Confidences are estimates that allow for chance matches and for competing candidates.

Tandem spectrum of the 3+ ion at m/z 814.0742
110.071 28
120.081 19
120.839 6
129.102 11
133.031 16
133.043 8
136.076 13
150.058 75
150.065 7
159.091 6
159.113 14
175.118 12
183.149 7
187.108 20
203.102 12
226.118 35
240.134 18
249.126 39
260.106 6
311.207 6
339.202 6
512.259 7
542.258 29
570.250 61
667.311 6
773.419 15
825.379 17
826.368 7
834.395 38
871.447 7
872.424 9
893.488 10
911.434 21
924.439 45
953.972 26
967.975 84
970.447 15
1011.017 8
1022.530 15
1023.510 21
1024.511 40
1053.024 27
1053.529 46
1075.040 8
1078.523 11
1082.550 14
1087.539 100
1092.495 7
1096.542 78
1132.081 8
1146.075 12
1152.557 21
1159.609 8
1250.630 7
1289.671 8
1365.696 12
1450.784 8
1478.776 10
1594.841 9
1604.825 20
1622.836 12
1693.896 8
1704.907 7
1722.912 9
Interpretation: TTTEHPSAVVEETERPGIIGSVM (confidence 0.99)
PTMs: none
Explained intensity: 66%
Cleavages seen: 14 of 22
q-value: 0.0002
Neutral mass: 2439.201 Da
Specificity: one end was not made by the enzyme
Residues whose order the peaks leave open: T3-H5, P6-A8, T13-R15, P16-G17
Assignments: 1087.54 = b21-H2O 2+ | 967.98 = b18 2+ | 1096.54 = b21 2+ | 150.06 = y1 | 570.25 = b5 | 1053.53 = b20 2+ isotope | 924.44 = b9 | 1024.51 = b19 2+ | 249.13 = y2 | 834.40 = b15 2+ | 542.26 = a5 | 110.07 = immonium H | 1053.02 = b20 2+ | 1152.56 = b11 | 1023.51 = b10 | 911.43 = b17 2+ | 187.11 = internal SV | 825.38 = b8 | 773.42 = y8 | 159.11 = internal SV-CO | 203.10 = b2 | 1146.08 = b22 2+ | 1159.61 = y11 | 512.26 = b10 2+

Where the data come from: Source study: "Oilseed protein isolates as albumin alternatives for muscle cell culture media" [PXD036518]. Experimental condition: organism: Brassica napus; material: rapeseed protein isolate; extract: alkaline extraction, acid precipitation, soluble at pH 7.2, ultrafiltration 3 kDa. The protease here was trypsin. Acquisition details: instrument Orbitrap Exploris 480, fragmentation HCD.